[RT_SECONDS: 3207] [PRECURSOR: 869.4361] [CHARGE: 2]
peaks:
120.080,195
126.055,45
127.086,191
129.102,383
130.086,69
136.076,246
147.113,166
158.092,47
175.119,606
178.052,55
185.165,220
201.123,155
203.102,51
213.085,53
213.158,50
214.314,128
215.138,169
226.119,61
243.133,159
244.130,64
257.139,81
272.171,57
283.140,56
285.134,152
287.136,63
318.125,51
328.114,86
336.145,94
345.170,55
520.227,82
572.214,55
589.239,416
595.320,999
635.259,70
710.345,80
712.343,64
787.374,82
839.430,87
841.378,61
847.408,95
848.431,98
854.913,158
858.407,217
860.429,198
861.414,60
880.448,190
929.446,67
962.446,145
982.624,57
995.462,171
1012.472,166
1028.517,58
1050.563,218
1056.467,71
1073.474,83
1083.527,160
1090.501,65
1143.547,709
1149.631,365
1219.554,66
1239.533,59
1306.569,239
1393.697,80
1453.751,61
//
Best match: MGREDVAVAVDGSLYR, near certain
Mods: none | Formula: C73H120N22O25S | Calculated mass: 1736.8516 Da | Precursor mass error: +3.5 ppm | Taxon: Dreissena polymorpha | Measured neutral mass: 1736.858 Da
Annotated peaks: 136.076 is imm(Y), 158.092 is y1-NH3, 175.119 is y1, 201.123 is internal SL, 345.170 is b3, 572.214 is b5-NH3, 589.239 is b5, 595.320 is y5, 710.345 is y6, 841.378 is b8-NH3, 858.407 is b8, 860.429 is p-H2O(2+), 880.448 is y8, 929.446 is b9, 1028.517 is b10, 1050.563 is y10, 1143.547 is b11, 1149.631 is y11, 1393.697 is y13

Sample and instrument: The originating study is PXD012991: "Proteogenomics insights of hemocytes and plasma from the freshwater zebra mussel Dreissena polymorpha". Sample origin: Dreissena polymorpha. Digested with trypsin. The spectra were recorded on Q Exactive.